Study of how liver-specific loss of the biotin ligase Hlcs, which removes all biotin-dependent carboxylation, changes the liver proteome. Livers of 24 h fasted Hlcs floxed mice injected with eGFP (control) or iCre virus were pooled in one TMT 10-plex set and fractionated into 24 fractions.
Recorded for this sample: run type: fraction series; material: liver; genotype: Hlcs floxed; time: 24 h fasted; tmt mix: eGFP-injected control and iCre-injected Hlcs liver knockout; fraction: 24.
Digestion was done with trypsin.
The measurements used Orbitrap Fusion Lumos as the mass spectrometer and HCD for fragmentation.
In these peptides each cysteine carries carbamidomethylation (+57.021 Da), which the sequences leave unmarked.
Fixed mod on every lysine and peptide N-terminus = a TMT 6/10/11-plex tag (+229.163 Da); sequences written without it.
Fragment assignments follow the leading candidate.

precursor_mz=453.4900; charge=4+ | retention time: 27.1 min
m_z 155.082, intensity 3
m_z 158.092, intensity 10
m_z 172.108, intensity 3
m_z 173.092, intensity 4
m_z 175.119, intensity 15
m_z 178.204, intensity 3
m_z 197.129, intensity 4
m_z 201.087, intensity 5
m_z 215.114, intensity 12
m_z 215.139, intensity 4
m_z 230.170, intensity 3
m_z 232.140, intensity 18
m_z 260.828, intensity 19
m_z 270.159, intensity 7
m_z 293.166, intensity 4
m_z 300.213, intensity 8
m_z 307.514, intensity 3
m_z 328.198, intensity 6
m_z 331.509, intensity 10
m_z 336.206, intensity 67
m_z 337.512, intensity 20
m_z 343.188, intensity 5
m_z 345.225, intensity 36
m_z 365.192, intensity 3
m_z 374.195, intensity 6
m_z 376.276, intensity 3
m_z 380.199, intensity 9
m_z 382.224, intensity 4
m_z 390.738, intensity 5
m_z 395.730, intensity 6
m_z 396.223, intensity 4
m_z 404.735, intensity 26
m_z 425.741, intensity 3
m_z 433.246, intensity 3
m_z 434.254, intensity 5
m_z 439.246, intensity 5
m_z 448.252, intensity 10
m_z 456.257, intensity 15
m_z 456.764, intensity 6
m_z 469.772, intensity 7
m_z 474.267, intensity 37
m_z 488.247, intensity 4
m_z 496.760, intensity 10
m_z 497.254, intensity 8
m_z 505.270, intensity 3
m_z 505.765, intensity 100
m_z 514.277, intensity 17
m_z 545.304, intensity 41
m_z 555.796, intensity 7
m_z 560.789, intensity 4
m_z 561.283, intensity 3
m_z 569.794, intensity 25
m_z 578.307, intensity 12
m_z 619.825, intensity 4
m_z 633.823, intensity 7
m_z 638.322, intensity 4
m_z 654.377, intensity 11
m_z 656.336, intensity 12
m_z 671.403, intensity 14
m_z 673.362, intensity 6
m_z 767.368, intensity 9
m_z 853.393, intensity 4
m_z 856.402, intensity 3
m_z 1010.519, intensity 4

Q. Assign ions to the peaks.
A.
158.092,y1-NH3
173.092,int. AE-CO
175.119,y1
201.087,int. AE
215.114,y2-NH3
230.170,intact tag
232.140,y2
270.159,b5+++
328.198,y3-NH3
336.206,b4++
337.512,b7+++
345.225,y3
380.199,b8+++
395.730,b5-H2O++
396.223,b5-NH3++
404.735,b5++
439.246,b6-H2O++
448.252,b6++
456.257,y4-H2O
474.267,y4
496.760,b7-H2O++
497.254,b7-NH3++
505.765,b7++
545.304,y5
560.789,b8-H2O++
561.283,b8-NH3++
569.794,b8++
633.823,b9++
654.377,b4-NH3
656.336,y6-NH3
671.403,b4
673.362,y6
1010.519,b7

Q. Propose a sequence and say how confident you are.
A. LRGDHSDQQAELGR
Confidence: 0.99

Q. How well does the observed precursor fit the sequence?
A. That is an error of +1.3 ppm, since the calculated m/z is 453.4894.

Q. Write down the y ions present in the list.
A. y1, y2, y3, y4, y5 and y6.